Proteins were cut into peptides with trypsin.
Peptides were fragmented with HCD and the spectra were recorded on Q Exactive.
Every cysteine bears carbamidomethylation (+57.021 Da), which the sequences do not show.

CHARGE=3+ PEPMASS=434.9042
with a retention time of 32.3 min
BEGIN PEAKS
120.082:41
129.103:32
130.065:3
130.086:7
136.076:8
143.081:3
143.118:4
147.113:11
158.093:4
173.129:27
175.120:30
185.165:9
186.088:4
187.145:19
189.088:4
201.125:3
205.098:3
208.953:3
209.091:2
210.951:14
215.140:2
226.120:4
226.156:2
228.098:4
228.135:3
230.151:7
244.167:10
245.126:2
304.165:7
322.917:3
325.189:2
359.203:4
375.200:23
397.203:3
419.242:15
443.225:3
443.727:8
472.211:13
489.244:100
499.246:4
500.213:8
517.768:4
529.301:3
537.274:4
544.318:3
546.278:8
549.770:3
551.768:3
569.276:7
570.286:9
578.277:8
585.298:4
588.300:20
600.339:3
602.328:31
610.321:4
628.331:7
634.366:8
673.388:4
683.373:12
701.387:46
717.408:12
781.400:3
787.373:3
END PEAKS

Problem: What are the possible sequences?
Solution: TKETAGLINAER 99%

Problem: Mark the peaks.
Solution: y1 +R = 175.12 | y2 +E = 304.17 | y3 +A = 375.20 | y4 +N = 489.24 | y4++ = 245.13 | y5 +I = 602.33 | b2 +TK = 230.15 | b6 = 588.30 | b7 +L = 701.39 | y1-NH3 = 158.09 | y5-NH3 = 585.30 | b6-H2O = 570.29 | b7-H2O = 683.37 | a7 = 673.39 | internal-NA = 186.09 | internal-IN = 228.14

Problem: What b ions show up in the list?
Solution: b2, b6 and b7.

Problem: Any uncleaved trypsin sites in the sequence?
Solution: Total missed: 1 (after K2).